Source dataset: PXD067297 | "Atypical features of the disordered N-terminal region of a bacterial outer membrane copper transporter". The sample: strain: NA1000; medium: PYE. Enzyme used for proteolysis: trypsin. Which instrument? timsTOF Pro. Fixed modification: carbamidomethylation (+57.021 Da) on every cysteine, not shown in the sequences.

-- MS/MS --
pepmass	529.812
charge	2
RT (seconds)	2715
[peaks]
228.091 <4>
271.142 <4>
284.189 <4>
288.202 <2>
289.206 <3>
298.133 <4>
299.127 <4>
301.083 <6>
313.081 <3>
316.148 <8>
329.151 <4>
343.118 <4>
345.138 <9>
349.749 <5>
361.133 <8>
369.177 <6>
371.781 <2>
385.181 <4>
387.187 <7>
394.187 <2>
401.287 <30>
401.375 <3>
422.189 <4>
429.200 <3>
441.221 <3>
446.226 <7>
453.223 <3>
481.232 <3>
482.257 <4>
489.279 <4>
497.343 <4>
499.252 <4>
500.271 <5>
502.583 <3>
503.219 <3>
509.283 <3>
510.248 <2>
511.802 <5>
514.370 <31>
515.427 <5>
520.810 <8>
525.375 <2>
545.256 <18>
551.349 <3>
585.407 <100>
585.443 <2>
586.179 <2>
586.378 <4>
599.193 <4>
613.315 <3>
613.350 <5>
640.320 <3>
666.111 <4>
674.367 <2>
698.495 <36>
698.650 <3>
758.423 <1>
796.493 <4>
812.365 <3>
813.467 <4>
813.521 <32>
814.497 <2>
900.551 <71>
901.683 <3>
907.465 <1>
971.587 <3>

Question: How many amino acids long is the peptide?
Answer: It contains 10 residues.

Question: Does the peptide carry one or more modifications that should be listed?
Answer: No modifications to list.

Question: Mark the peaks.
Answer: 288.202 = y2, 316.148 = int SDL, 349.749 = y6++, 361.133 = b4, 387.187 = int ASDL, 401.287 = y3, 497.343 = y4-NH3, 514.370 = y4, 520.810 = precursor-H2O++, 545.256 = b6, 585.407 = y5, 698.495 = y6, 796.493 = y7-NH3, 813.521 = y7, 900.551 = y8, 971.587 = y9

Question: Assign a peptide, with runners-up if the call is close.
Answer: {"SASDLALLLR": "high, 99%"}